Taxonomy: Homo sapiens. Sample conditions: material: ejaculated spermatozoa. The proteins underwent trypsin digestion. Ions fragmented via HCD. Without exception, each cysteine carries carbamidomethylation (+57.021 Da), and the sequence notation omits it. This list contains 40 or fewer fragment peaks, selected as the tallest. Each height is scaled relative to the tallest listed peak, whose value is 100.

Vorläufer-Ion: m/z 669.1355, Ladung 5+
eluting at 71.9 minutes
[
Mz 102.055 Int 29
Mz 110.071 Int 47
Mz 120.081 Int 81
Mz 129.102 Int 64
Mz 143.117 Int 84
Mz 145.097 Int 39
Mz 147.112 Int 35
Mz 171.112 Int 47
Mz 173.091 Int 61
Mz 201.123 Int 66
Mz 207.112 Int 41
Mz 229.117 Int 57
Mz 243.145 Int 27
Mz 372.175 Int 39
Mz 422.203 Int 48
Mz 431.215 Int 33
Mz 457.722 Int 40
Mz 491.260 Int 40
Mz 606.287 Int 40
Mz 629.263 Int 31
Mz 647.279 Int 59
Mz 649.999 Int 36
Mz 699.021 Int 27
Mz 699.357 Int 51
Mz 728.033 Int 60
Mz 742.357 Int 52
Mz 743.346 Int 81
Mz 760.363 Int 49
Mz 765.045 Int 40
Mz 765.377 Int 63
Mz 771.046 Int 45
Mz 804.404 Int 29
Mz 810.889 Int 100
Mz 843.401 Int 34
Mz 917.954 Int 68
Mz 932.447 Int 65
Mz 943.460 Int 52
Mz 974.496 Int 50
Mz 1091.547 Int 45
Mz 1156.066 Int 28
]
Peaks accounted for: [(102.06, "imm(E)"), (110.07, "imm(H)"), (120.08, "imm(F)"), (129.10, "y1-H2O"), (143.12, "internal-AV-CO"), (145.10, "internal-TA-CO"), (147.11, "y1"), (171.11, "internal-AV"), (173.09, "internal-TA"), (201.12, "internal-LS"), (229.12, "internal-VE"), (243.15, "b2"), (372.18, "y6²⁺"), (422.20, "b8-H2O²⁺"), (457.72, "b9-H2O²⁺"), (491.26, "y4"), (606.29, "y5"), (629.26, "b6-H2O"), (647.28, "b6"), (650.00, "y18³⁺"), (699.02, "y19³⁺"), (699.36, "y19³⁺ iso1"), (728.03, "y20³⁺"), (742.36, "y14²⁺"), (743.35, "y6"), (760.36, "b7"), (771.05, "y21³⁺"), (810.89, "y15²⁺"), (843.40, "b8-H2O"), (917.95, "y17²⁺"), (932.45, "b9"), (943.46, "y8"), (974.50, "y18²⁺"), (1091.55, "y20²⁺"), (1156.07, "y21²⁺")]
Call: NKMN(deam)GTLTAVESFLTIHSGPEGLSIHDGTWK, 98%
Modified residues: deamidation on N4
Molecular formula: C147H229N39O48S
Theoretical neutral mass: 3340.6398 Da
Share of listed intensity explained: 90%
From protein: Saccharopine dehydrogenase-like oxidoreductase (SCCPDH, Q8NBX0)
Position in protein: 168-198
Species: Homo sapiens
Measured neutral mass: 3340.641 Da